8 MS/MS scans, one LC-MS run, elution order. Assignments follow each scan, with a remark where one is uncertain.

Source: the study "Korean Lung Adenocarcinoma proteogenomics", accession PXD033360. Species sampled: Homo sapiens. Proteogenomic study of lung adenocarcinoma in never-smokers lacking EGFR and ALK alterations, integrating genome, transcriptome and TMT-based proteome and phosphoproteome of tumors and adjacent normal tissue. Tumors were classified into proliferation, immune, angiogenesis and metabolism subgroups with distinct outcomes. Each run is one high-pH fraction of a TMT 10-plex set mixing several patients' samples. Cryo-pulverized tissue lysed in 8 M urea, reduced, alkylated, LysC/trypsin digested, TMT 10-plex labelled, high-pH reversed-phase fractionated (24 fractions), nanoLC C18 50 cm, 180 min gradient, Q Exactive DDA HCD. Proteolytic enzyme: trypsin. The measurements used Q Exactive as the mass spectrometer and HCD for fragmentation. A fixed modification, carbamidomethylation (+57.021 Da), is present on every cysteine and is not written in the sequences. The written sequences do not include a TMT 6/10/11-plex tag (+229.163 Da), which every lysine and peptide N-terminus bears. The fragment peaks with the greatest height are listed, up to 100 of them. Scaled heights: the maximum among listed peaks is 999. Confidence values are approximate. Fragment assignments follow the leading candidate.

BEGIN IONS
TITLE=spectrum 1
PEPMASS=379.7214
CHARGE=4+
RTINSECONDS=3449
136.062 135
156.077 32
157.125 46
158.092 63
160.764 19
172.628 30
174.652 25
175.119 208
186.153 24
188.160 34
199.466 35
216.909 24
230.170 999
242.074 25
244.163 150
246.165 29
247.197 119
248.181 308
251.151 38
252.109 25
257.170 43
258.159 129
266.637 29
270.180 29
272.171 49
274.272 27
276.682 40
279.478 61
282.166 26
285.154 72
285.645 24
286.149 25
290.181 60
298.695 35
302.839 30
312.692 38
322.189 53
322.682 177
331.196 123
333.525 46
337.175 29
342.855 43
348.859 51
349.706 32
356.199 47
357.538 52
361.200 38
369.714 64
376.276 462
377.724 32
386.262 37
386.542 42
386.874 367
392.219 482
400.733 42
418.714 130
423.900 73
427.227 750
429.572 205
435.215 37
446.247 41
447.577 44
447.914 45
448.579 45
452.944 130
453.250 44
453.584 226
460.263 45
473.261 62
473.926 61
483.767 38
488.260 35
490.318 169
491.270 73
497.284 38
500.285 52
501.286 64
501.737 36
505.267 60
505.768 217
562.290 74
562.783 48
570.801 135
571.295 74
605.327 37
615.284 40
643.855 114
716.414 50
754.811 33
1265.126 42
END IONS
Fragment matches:
376.28  y1+
490.32  y2+
716.41  y4+
501.29  y6++
258.16  b2++
322.68  b3++
400.73  b4++
342.86  b6+++
570.80  b7++
349.71  y4-H2O++
392.22  b4-NH3++
505.27  b6-NH3++
562.29  b7-NH3++
230.17  tag ion
Candidate: REERPENK 65%

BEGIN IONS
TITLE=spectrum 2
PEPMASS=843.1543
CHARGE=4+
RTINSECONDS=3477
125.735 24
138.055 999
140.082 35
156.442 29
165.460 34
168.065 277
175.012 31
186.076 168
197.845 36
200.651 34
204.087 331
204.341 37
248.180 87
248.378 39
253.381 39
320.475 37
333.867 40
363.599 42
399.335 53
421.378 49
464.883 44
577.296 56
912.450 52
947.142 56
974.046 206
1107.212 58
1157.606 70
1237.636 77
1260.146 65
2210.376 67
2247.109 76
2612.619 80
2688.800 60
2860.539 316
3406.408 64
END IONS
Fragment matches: no ion series assigned
Candidate: unidentified

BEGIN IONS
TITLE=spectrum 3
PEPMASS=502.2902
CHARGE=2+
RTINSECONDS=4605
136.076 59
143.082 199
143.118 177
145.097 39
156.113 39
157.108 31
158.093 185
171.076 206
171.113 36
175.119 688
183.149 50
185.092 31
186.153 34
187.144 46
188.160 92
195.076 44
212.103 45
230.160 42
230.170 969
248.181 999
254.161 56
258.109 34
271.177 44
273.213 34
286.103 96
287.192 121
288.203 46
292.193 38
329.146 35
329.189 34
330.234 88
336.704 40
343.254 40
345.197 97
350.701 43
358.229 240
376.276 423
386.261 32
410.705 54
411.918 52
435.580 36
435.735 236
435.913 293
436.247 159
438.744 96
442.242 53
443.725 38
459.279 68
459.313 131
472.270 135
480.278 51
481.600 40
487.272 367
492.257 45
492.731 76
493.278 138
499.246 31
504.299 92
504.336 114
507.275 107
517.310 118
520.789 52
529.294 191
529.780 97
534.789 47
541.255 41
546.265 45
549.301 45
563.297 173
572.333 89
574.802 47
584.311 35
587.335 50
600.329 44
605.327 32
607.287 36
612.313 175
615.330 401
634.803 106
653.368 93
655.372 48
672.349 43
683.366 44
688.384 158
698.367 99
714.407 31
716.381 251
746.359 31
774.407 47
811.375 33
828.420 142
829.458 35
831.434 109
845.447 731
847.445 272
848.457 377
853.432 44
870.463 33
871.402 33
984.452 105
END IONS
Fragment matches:
175.12  y1+
288.20  y2+
517.31  y4+
287.19  b1+
358.23  b2+
487.27  b3+
615.33  b4+
716.38  b5+
829.46  b6+
157.11  y1-H2O+
158.09  y1-NH3+
271.18  y2-NH3+
698.37  b5-H2O+
330.23  a2+
459.28  a3+
587.34  a4+
688.38  a5+
329.15  internal-AEQ
230.17  tag ion
Candidate: GAEQTLR 70%

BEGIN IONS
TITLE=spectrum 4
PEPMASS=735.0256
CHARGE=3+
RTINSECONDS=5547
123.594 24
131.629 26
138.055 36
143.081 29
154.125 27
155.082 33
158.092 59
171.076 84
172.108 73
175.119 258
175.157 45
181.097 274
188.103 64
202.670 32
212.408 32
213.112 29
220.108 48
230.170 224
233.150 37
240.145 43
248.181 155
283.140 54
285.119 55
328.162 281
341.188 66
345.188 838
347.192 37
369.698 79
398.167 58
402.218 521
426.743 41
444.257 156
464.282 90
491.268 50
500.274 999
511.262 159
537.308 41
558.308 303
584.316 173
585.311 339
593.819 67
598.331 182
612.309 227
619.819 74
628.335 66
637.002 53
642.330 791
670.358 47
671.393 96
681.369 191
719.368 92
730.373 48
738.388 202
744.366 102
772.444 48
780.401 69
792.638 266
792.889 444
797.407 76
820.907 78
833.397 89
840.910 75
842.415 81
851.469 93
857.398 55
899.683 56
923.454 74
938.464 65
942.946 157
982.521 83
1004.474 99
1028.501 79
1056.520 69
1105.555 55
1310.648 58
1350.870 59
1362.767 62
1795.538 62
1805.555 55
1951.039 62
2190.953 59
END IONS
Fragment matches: no ion series assigned
Candidate: no confident match

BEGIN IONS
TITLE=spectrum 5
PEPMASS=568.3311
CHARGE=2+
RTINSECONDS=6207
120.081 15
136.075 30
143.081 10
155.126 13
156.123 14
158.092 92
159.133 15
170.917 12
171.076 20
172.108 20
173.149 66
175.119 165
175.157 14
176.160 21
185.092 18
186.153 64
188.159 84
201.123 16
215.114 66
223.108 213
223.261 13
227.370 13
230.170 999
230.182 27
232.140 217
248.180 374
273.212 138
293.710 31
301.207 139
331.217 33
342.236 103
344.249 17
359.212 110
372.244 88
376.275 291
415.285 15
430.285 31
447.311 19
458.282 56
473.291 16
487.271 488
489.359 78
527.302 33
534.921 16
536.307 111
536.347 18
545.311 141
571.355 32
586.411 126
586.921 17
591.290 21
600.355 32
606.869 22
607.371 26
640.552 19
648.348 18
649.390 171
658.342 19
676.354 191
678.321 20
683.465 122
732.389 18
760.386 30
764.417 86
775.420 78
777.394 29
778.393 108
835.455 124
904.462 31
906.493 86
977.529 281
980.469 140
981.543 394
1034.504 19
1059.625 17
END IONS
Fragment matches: no ion series assigned
Candidate: none found

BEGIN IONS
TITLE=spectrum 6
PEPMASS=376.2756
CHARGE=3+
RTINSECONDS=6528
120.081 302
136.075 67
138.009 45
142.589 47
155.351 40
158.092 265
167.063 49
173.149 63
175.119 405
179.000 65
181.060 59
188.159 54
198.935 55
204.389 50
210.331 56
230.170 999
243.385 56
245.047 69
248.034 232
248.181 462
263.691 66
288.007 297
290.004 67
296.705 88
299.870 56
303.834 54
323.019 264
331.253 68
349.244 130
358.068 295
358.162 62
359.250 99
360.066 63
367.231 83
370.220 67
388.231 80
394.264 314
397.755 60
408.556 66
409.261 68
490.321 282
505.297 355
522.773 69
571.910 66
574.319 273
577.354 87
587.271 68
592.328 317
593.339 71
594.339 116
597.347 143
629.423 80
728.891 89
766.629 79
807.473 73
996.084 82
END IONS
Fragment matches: no ion series assigned
Candidate: none found

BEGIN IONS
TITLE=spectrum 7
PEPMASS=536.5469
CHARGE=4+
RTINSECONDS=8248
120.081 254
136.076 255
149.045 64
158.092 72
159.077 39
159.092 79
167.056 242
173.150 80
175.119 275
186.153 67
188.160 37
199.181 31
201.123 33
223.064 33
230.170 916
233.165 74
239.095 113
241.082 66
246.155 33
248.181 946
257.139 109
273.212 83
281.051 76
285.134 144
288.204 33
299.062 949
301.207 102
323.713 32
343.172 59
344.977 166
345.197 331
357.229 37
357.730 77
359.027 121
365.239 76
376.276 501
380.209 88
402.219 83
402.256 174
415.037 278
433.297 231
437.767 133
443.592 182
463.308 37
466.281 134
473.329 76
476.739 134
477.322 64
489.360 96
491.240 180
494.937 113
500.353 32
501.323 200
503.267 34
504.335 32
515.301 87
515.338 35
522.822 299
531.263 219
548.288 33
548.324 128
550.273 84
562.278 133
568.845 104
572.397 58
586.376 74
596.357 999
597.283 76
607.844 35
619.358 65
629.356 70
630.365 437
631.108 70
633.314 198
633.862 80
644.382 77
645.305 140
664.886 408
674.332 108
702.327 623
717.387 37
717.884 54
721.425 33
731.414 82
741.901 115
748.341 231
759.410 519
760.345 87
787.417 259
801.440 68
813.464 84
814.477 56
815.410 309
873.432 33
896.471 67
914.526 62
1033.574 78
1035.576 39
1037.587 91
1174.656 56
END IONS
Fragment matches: no ion series assigned
Candidate: unknown

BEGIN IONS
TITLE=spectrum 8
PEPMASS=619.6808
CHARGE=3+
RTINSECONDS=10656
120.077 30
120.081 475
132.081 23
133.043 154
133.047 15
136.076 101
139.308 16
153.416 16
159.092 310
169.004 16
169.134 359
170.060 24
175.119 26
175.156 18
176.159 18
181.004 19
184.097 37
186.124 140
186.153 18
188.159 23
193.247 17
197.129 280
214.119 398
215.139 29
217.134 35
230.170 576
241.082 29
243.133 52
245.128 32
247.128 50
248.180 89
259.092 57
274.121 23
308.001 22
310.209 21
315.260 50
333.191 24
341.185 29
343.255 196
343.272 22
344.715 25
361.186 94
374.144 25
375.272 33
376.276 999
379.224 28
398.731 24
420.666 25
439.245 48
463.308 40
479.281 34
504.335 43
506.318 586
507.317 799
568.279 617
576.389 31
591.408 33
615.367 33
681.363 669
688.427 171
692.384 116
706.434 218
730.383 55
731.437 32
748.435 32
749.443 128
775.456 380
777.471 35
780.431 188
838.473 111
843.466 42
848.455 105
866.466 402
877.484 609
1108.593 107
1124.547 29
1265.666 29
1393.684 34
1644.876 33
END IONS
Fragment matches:
376.28  y1+
507.32  y2+
749.44  y4+
343.26  b1+
506.32  b2+
706.43  b4+
866.47  b5+
1108.59  b7+
731.44  y4-H2O+
688.43  b4-H2O+
848.46  b5-H2O+
315.26  a1+
591.41  a3+
838.47  a5+
133.04  immonium C(cam)
136.08  immonium Y
230.17  tag ion
Candidate: IYLSCLEELMK 95%
Bonds covered: 7 of 10